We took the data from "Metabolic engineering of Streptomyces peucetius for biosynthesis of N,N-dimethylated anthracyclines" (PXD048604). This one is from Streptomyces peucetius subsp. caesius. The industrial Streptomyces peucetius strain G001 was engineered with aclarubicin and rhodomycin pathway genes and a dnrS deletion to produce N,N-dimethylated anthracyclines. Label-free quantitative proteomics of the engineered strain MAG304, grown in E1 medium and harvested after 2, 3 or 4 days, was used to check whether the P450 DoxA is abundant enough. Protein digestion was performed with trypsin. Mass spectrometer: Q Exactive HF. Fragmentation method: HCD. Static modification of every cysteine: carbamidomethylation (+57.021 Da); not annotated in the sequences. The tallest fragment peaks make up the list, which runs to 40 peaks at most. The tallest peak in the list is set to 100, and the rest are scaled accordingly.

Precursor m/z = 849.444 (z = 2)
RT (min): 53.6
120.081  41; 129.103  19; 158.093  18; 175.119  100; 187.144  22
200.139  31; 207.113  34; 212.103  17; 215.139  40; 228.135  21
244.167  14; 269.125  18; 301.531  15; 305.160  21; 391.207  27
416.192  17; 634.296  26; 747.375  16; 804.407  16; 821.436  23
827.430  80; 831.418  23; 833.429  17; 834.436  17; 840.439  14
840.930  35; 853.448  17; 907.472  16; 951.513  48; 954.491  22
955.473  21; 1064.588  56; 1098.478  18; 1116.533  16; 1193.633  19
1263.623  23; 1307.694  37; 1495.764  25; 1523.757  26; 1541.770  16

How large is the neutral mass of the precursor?
The calculation (m/z − 1.00728) × 2 returns 1696.873 Da.

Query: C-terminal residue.
Arginine, R.

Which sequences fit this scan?
SFRNEITPGNFIFR [confident]

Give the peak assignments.
120.081  immonium F
158.093  y1-NH3
175.119  y1
187.144  IT-CO internal
207.113  a2
215.139  IT internal
269.125  PGN internal
305.160  y2-NH3
391.207  b3
416.192  PGNF internal
634.296  b5
747.375  b6
833.429  y7-NH3
834.436  y7-NH3 M+1
840.439  parent-H2O++
840.930  parent-NH3++
951.513  y8
1064.588  y9
1116.533  b10
1193.633  y10
1263.623  b11
1307.694  y11
1495.764  a13
1523.757  b13

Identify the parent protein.
Glycine--tRNA ligase (glyQS, A0ABY6I847), residues 192 to 205.

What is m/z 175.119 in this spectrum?
m/z 175.119 is labelled y1, which refers to the last residue (R), charge 1+.